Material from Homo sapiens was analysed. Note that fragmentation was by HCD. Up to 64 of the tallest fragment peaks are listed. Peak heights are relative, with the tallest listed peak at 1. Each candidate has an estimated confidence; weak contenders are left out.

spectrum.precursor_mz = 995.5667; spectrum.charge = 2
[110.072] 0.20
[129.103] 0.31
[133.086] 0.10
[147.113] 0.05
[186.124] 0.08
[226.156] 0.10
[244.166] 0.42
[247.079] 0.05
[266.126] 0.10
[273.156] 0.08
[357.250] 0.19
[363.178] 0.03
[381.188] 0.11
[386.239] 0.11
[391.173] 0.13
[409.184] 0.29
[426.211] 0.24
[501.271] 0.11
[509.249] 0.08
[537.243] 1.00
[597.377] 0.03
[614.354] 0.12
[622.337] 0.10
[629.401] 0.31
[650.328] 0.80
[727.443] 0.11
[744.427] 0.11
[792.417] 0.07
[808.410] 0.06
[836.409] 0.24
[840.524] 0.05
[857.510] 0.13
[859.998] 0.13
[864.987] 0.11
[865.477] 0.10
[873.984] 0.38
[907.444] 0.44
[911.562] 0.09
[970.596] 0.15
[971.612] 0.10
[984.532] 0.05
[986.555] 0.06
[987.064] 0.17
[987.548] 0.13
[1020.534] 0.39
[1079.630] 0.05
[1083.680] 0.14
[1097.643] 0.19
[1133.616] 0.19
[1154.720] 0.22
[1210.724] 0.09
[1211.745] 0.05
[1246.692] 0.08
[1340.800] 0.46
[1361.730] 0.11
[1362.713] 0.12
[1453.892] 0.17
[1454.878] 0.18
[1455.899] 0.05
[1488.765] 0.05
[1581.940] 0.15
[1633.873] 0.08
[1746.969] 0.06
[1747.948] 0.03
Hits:
1. [Acetyl]-AGTHQIWALLLDSGKLPK (firm, 99%)
Mods: acetylation on the N-terminus | Calculated monoisotopic mass: 1989.1047 Da | Error: +7.1 ppm | Share of listed intensity explained: 79% | Backbone bonds with an ion: 13 of 17 | Protein: NHL repeat-containing protein 2 (NHLRC2, Q8NBF2) | Taxon: Homo sapiens | Measured neutral mass: 1989.119 Da
What each peak is:
- 110.072: immonium H
- 129.103: y1-H2O+
- 147.113: y1+
- 186.124: internal GK
- 226.156: y2-H2O+
- 244.166: y2+
- 266.126: internal HQ
- 273.156: internal SGK
- 357.250: y3+
- 381.188: a4+
- 386.239: internal SGKL
- 391.173: b4-H2O+
- 409.184: b4+
- 509.249: a5+
- 537.243: b5+
- 622.337: a6+
- 629.401: y6+
- 650.328: b6+
- 727.443: y13++
- 744.427: y7+
- 808.410: a7+
- 836.409: b7+
- 857.510: y8+
- 859.998: y15++
- 865.477: b16-NH3++
- 873.984: b16++
- 907.444: b8+
- 970.596: y9+
- 986.555: p-H2O++
- 1020.534: b9+
- 1083.680: y10+
- 1133.616: b10+
- 1154.720: y11+
- 1246.692: b11+
- 1340.800: y12+
- 1361.730: b12+
- 1453.892: y13+
- 1488.765: b14-NH3+
- 1581.940: y14+
- 1633.873: b15+
- 1746.969: b16+